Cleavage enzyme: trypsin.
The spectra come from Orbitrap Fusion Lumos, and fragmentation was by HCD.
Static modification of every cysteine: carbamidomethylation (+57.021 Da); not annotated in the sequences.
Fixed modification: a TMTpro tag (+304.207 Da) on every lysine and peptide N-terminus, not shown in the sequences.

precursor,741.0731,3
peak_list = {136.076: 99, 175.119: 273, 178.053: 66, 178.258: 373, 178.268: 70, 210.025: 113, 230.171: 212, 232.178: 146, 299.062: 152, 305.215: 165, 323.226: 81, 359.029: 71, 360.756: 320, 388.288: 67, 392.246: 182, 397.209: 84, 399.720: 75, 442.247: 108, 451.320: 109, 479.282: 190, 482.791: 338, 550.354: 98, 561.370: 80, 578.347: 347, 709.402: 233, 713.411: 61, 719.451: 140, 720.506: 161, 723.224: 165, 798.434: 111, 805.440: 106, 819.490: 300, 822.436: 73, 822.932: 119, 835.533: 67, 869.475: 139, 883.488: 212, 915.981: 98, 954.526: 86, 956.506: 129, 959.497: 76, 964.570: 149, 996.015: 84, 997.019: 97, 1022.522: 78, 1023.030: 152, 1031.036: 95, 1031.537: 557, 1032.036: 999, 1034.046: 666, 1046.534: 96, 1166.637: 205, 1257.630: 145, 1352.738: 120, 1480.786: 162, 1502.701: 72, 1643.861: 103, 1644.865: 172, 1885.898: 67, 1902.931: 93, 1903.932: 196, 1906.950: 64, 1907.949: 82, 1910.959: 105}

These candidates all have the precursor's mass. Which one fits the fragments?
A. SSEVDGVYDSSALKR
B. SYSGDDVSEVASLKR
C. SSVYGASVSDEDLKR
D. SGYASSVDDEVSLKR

The answer is C.

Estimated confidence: confident, 99%
Explained peaks:
mz,ion
136.08,Y immonium
175.12,y1
305.22,whole tag
360.76,y3 2+
392.25,b1
479.28,b2
482.79,y5 2+
550.35,a3
578.35,b3
720.51,y3
798.43,b5
822.44,y12 2+
822.93,y12 2+ iso1
835.53,y4
869.48,b6
956.51,b7
964.57,y5
1166.64,y7
1257.63,b10
1352.74,y9
1480.79,y11
1643.86,y12
1644.87,y12 iso1